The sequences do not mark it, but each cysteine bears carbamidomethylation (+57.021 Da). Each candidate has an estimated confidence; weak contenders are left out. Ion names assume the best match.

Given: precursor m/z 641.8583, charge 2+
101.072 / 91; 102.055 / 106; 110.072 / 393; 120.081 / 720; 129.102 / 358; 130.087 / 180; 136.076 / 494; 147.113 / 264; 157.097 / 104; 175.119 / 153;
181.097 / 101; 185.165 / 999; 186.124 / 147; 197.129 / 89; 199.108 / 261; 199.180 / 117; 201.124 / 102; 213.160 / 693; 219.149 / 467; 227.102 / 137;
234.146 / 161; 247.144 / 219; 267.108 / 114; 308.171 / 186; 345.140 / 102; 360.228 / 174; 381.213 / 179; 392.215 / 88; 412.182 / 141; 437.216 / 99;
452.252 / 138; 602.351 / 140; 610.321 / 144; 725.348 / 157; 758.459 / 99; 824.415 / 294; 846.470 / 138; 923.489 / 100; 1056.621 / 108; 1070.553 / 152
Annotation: 147.113: y(1) +K | 234.146: y(2) +S | 381.213: y(3) +F | 452.252: y(4) +A | 610.321: y(6) +SA | 725.348: y(7) +D | 824.415: y(8) +V | 923.489: y(9) +V | 1070.553: y(10) +F | 213.160: b(2) +IV | 360.228: b(3) +F | 129.102: y(1)-H2O | 130.087: y(1)-NH3 | 185.165: a(2) | 219.149: int. VF-CO | 247.144: int. VF | 345.140: int. DSAA | 120.081: Imm-F
Possible sequences:
1. IVFVVDSAAFSK (0.99)
Calculated mass: 1281.6969 Da
Error: +4.0 ppm
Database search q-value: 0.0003
Source protein: ADP-ribosylation factor-related protein 1 (CELE_R186.3, Q22013)
Neutral mass: 1281.702 Da
Order not shown by the fragments: I1-V2, S7-A8

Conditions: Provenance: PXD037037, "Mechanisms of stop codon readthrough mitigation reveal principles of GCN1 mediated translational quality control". Species listed for the study: Caenorhabditis elegans and Homo sapiens. The protease used was trypsin. Fragmentation: HCD; instrument: Q Exactive HF.